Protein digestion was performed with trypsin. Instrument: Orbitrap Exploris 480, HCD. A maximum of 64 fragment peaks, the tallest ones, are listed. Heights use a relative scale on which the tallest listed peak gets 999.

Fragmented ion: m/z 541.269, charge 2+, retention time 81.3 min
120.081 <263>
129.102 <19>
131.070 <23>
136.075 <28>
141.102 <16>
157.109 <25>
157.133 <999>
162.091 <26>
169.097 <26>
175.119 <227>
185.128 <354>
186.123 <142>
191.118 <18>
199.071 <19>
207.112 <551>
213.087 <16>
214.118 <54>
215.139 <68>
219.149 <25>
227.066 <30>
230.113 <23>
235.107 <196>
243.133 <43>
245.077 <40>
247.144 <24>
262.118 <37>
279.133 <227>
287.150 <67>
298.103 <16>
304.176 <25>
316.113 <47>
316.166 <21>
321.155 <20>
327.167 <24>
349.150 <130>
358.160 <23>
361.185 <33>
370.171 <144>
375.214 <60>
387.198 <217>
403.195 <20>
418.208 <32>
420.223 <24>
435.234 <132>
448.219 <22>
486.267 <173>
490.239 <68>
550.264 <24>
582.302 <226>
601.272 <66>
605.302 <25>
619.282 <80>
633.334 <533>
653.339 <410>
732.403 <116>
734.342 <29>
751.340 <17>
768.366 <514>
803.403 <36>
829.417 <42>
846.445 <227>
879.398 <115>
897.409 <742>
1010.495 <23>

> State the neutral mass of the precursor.
1080.523 Da, the result of (m/z minus 1.00728) times 2.

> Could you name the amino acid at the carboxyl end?
Y, tyrosine.

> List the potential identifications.
ALEDAFRPY
Match probability: 99%

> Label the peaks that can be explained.
120.08 F immonium, 136.08 Y immonium, 157.13 a2, 185.13 b2, 215.14 int(LE-CO), 227.07 int(ED-H2O), 243.13 int(LE), 245.08 int(ED), 279.13 y2, 298.10 int(EDA-H2O), 304.18 int(FR), 316.11 int(EDA), 358.16 int(LED), 375.21 int(AFR), 418.21 y3-NH3, 435.23 y3, 490.24 int(DAFR), 582.30 y4, 653.34 y5, 751.34 y6-NH3, 768.37 y6, 803.40 b7, 879.40 y7-H2O, 897.41 y7, 1010.50 y8